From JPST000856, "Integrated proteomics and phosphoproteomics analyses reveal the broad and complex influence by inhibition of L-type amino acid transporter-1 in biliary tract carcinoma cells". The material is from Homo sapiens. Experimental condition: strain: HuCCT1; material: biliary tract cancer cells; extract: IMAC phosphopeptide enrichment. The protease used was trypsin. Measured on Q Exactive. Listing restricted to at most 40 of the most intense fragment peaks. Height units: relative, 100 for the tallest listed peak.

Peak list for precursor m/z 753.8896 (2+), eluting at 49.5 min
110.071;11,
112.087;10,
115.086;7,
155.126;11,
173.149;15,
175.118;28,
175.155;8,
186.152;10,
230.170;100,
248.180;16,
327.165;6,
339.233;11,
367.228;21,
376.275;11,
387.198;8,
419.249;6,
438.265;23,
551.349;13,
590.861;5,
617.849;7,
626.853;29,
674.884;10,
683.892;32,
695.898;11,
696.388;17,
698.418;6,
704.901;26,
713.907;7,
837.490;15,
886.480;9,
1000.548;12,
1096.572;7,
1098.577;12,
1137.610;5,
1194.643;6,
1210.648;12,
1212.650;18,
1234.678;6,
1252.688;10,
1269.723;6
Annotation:
imm(H)	110.071
imm(R-NH3)	112.087
y1	175.118
intact tag	230.170
a1	339.233
b1	367.228
y3	387.198
b5-NH3^2	419.249
b2	438.265
b3	551.349
b9-H3PO4^2	617.849
b4	698.418
precursor-H3PO4^2	704.901
b5-NH3	837.490
b9-H3PO4	1234.678
Best match: (+229.16)-HAIFRVS(+79.97)PDR
ID confidence: very strong, 99%
Modified residues: a TMT 6/10/11-plex tag on the N-terminus and phosphorylation on S7; Molecular formula: C61[13C]4H105N19[15N]O19P; Calculated monoisotopic mass: 1505.7707 Da; Explained intensity: 50%; Bond coverage: 6 of 9